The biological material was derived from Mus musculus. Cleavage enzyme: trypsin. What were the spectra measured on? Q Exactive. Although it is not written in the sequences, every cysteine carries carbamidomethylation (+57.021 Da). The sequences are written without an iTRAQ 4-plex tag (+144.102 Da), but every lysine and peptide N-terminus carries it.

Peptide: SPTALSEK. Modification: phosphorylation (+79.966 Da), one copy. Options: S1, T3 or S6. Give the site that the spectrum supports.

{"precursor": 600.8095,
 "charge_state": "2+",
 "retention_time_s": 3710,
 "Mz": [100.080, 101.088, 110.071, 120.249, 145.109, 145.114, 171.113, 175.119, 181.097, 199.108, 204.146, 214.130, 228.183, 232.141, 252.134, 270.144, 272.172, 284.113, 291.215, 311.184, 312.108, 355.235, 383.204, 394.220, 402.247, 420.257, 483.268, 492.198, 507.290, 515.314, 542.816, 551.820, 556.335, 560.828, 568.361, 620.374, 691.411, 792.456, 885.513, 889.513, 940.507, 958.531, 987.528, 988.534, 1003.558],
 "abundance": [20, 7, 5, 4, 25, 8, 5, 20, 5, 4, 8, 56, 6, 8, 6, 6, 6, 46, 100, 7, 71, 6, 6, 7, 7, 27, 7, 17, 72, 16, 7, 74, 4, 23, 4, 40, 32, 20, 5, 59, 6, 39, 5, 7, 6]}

b1 at 312.108, y6 at 792.456 and y7 at 889.513 can be matched with the modification on S1, but not with it on T3. What is seen for b1 at 312.108, y3 at 507.290 and y7 at 889.513 fits S1 and does not fit S6. The location is S1: S(+79.97)PTALSEK.

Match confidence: 0.99
Labelled peaks: 145.109 -> intact tag, 171.113 -> PT-CO internal, 181.097 -> PT-H2O internal, 199.108 -> PT internal, 252.134 -> PTA-H2O internal, 270.144 -> PTA internal, 284.113 -> a1, 291.215 -> y1, 311.184 -> b2-H3PO4, 312.108 -> b1, 402.247 -> y2-H2O, 420.257 -> y2, 483.268 -> b4-H3PO4, 492.198 -> b3-H2O, 507.290 -> y3, 551.820 -> prec-H3PO4++, 620.374 -> y4, 691.411 -> y5, 792.456 -> y6, 889.513 -> y7